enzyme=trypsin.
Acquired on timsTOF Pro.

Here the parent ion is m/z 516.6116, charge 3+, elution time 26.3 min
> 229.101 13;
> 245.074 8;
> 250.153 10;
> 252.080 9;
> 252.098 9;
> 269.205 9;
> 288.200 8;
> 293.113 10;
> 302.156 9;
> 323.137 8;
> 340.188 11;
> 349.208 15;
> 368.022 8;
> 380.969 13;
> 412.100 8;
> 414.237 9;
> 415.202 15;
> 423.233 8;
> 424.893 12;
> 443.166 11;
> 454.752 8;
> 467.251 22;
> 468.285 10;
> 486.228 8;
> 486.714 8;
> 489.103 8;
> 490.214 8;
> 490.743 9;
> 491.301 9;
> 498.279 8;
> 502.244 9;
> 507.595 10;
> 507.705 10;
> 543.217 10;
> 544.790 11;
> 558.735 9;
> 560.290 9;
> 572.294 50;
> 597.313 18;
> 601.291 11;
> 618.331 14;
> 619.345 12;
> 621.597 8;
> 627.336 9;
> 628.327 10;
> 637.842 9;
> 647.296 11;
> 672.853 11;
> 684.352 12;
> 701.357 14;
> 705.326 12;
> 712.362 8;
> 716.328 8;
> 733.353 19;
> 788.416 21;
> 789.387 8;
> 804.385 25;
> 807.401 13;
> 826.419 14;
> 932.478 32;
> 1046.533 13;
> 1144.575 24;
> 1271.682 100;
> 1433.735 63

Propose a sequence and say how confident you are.
IYKPNKADWLDGK, probability 99%

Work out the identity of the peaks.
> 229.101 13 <?>;
> 245.074 8 <?>;
> 250.153 10 <?>;
> 252.080 9 <?>;
> 252.098 9 <?>;
> 269.205 9 <?>;
> 288.200 8 <?>;
> 293.113 10 <?>;
> 302.156 9 <?>;
> 323.137 8 <?>;
> 340.188 11 <?>;
> 349.208 15 <?>;
> 368.022 8 <?>;
> 380.969 13 <?>;
> 412.100 8 <?>;
> 414.237 9 <y4-H2O>;
> 415.202 15 <int. DWL>;
> 423.233 8 <?>;
> 424.893 12 <?>;
> 443.166 11 <?>;
> 454.752 8 <?>;
> 467.251 22 <?>;
> 468.285 10 <?>;
> 486.228 8 <?>;
> 486.714 8 <?>;
> 489.103 8 <?>;
> 490.214 8 <?>;
> 490.743 9 <?>;
> 491.301 9 <?>;
> 498.279 8 <?>;
> 502.244 9 <?>;
> 507.595 10 <?>;
> 507.705 10 <?>;
> 543.217 10 <?>;
> 544.790 11 <?>;
> 558.735 9 <?>;
> 560.290 9 <?>;
> 572.294 50 <y10²⁺>;
> 597.313 18 <?>;
> 601.291 11 <y5-NH3>;
> 618.331 14 <y5>;
> 619.345 12 <?>;
> 621.597 8 <?>;
> 627.336 9 <y11-H2O²⁺>;
> 628.327 10 <?>;
> 637.842 9 <?>;
> 647.296 11 <?>;
> 672.853 11 <b11²⁺>;
> 684.352 12 <?>;
> 701.357 14 <b12²⁺>;
> 705.326 12 <?>;
> 712.362 8 <?>;
> 716.328 8 <y6-NH3>;
> 733.353 19 <y6>;
> 788.416 21 <?>;
> 789.387 8 <?>;
> 804.385 25 <y7>;
> 807.401 13 <?>;
> 826.419 14 <?>;
> 932.478 32 <y8>;
> 1046.533 13 <y9>;
> 1144.575 24 <?>;
> 1271.682 100 <y11>;
> 1433.735 63 <?>